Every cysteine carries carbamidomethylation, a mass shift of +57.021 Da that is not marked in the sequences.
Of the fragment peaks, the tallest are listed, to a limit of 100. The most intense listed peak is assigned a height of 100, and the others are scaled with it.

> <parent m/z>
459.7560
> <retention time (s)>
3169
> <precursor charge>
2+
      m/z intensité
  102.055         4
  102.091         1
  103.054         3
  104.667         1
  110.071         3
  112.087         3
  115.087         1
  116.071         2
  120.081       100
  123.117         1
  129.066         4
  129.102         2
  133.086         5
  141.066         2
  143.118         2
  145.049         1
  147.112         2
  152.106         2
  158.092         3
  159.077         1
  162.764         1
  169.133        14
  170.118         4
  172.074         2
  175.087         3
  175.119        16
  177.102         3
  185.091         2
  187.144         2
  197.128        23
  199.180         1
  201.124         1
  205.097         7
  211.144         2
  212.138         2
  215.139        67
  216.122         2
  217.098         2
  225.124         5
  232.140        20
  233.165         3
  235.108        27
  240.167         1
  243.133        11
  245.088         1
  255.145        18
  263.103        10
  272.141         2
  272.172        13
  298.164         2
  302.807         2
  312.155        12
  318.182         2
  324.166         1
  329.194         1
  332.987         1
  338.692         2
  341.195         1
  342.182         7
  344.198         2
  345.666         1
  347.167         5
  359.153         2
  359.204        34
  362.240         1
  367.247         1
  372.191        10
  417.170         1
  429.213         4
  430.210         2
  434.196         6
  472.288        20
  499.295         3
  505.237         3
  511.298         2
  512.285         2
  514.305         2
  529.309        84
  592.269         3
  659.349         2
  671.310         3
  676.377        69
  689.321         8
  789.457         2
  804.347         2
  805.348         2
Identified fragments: 175.119 = y1 +R, 272.172 = y2 +P, 359.204 = y3 +S, 472.288 = y4 +L, 529.309 = y5 +G, 676.377 = y6 +F, 338.692 = y6(2+), 789.457 = y7 +L, 243.133 = b2 +EL, 158.092 = y1-NH3, 255.145 = y2-NH3, 341.195 = y3-H2O, 511.298 = y5-H2O, 512.285 = y5-NH3, 659.349 = y6-NH3, 225.124 = b2-H2O, 372.191 = b3-H2O, 429.213 = b4-H2O, 102.055 = a1, 215.139 = a2, 177.102 = int FG-CO, 185.091 = int SP, 201.124 = int LS, 205.097 = int FG, 318.182 = int LFG, 112.087 = imm R-NH3, 120.081 = imm F
Assignment: ELFGLSPR
Conf.: very strong, 99%
Mods: none
Mass error: +0.4 ppm
Matched intensity: 68%
Neutral mass: 917.497 Da
Order taken from the database: none

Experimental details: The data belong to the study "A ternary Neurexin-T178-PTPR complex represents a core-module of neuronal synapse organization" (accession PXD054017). The study's record names Mus musculus and Rattus norvegicus. Recorded for this sample: genotype: T178B knockdown (shRNA); treatment: affinity purification with anti-PTPRS; method: Q Exactive HF-X, HCD top25. The protein sample was treated with trypsin for digestion.